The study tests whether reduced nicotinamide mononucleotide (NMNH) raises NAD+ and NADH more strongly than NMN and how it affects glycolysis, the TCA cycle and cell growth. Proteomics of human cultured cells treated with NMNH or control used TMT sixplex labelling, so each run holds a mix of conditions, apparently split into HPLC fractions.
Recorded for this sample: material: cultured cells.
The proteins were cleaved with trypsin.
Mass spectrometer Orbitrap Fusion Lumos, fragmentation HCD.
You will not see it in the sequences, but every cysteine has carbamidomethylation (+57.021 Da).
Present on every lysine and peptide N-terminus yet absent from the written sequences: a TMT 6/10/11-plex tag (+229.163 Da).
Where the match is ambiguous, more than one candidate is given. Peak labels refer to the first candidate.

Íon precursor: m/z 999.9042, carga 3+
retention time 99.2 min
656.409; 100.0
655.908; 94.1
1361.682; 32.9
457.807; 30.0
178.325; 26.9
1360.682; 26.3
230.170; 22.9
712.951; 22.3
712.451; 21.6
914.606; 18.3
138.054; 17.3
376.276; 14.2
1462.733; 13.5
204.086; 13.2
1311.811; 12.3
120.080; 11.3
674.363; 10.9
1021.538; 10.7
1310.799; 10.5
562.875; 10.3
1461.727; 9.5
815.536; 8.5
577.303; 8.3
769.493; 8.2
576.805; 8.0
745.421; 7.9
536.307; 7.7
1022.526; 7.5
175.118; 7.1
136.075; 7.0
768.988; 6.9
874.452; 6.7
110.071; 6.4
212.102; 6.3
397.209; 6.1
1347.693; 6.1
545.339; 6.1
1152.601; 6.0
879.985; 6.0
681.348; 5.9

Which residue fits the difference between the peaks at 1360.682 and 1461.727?
A difference of 101.045 is observed; it matches threonine (T), residue mass 101.048.

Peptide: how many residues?
The peptide is 23 residues long.

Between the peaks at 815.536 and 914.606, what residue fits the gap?
The spacing of 99.070 matches valine (V), whose residue mass is 99.068.

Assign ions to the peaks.
  175.118 y1
  545.339 y5
  745.421 y7
  874.452 y8
  1021.538 y9
  1360.682 y12
  1461.727 y13
  815.536 b3
  914.606 b4
  457.807 b4^2+
  562.875 b6^2+
  1310.799 b8
  655.908 b8^2+
  712.451 b9^2+
  768.988 b10^2+
  212.102 internal-PN
  397.209 internal-PLAD
  120.080 F immonium
  230.170 cleaved tag
  656.409 b8^2+ M+1
  712.951 b9^2+ M+1
  769.493 b10^2+ M+1
  1311.811 b8 M+1
  1361.682 y12 M+1
  1462.733 y13 M+1

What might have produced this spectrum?
EKVVPLADIITPNQFEAELLSGR
Match probability: 99%
Other contenders: none in contention

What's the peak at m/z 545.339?
Ion y5 is the peak at m/z 545.339: the last 5 residues (LLSGR), charge 1+.

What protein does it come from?
Pyridoxal kinase (PDXK, O00764), residues 138 to 160.